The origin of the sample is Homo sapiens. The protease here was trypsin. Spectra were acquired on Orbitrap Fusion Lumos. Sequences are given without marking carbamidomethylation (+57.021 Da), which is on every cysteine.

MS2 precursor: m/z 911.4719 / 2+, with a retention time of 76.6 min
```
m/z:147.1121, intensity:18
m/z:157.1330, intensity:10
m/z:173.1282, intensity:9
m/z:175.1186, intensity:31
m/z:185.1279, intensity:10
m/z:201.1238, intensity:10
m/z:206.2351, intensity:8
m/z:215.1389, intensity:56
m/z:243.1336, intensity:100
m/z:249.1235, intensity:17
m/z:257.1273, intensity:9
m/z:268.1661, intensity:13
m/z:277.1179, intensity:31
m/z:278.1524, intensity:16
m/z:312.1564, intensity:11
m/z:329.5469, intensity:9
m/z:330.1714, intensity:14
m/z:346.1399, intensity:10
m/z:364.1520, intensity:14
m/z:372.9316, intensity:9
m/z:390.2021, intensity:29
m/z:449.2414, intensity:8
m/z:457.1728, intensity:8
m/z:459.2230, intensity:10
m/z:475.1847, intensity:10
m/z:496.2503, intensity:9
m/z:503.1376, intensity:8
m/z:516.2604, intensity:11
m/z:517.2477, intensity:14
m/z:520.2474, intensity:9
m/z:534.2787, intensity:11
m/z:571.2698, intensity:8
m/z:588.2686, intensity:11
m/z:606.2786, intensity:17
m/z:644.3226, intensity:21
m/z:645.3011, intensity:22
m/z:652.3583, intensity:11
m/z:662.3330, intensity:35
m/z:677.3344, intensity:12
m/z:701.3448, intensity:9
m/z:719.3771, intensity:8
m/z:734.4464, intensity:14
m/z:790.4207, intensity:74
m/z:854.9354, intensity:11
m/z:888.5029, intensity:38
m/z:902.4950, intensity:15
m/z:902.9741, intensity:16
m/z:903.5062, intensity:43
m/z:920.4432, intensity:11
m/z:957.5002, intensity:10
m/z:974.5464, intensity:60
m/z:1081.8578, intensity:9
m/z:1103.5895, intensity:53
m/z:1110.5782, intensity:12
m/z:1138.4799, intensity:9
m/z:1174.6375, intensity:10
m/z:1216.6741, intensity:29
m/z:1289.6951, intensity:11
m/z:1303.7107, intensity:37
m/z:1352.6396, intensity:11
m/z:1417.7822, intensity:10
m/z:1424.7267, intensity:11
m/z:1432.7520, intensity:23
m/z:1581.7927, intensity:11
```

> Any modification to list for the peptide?
Negative.

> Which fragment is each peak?
147.1121 y1 +K
278.1524 y2 +M
534.2787 y4 +QQ
662.3330 y5 +Q
790.4207 y6 +K
903.5062 y7 +L
974.5464 y8 +A
1103.5895 y9 +E
1216.6741 y10 +L
1303.7107 y11 +S
652.3583 y11(2+)
1432.7520 y12 +E
854.9354 y14(2+) +EF
243.1336 b2 +LE
390.2021 b3 +F
606.2786 b5 +ES
516.2604 y4-18
517.2477 y4-17
645.3011 y5-17
588.2686 b5-18
701.3448 b6-18
215.1389 a2
902.9741 p-17(2+)
157.1330 int AL-28
173.1282 int SL-28
185.1279 int AL
201.1238 int SL
249.1235 int EF-28
257.1273 int QQ
277.1179 int EF
346.1399 int FES-18
364.1520 int FES

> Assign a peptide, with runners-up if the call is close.
LEFESLEALKQQQMK (prob. 99%)

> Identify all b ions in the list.
b2, b3 and b5.

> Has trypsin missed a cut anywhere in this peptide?
Missed after K10; count 1.

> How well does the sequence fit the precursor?
Error in ppm: -2.7 (calculated m/z 911.4744).

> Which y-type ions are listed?
y1, y2, y4, y5, y6, y7, y8, y9, y10, y11, y12 and y14.